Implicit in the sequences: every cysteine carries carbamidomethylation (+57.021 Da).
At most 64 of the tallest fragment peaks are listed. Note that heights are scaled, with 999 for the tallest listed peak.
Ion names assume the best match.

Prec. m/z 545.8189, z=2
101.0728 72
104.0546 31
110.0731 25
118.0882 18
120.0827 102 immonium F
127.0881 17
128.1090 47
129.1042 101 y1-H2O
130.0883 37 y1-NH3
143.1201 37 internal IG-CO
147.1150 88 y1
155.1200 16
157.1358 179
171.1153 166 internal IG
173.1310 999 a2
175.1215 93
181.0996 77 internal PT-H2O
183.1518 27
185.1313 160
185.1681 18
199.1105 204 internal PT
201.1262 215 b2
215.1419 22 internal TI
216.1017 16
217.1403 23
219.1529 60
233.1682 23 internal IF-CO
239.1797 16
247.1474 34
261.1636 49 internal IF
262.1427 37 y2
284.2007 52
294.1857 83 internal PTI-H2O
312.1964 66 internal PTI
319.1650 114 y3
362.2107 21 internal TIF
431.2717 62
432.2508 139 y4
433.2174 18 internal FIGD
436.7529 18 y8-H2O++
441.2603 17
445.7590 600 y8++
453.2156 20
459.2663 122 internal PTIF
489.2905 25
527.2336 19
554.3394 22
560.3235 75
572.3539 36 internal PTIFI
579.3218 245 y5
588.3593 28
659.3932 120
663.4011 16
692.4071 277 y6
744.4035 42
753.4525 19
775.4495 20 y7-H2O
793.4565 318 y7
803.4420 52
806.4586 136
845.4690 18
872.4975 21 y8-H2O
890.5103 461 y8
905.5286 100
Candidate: TVPTIFIGDK
Conf.: confident
Next best: nothing close
Mods: none | Calculated mass: 1089.6070 Da | Mass error: +14.9 ppm | Bonds covered: 8 of 9 | Neutral mass: 1089.623 Da
Probably mixed in: AIVFVNTIGR [z=2] - 175.1215 -> y1; 185.1313 -> b2; 284.2007 -> b3; 431.2717 -> b4; 560.3235 -> y5; 659.3932 -> y6; 806.4586 -> y7; 905.5286 -> y8

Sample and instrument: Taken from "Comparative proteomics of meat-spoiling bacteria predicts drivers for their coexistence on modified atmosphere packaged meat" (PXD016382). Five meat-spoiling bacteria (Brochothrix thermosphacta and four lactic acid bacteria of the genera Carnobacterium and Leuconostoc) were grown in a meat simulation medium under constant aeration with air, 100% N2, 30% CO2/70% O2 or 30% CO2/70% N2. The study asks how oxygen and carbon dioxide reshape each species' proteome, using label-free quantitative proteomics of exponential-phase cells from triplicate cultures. The sample: material: bacterial cells; medium: meat simulation medium; time: exponential growth phase. Proteolysis: trypsin. MS2 spectra: HCD, acquired on Q Exactive HF-X.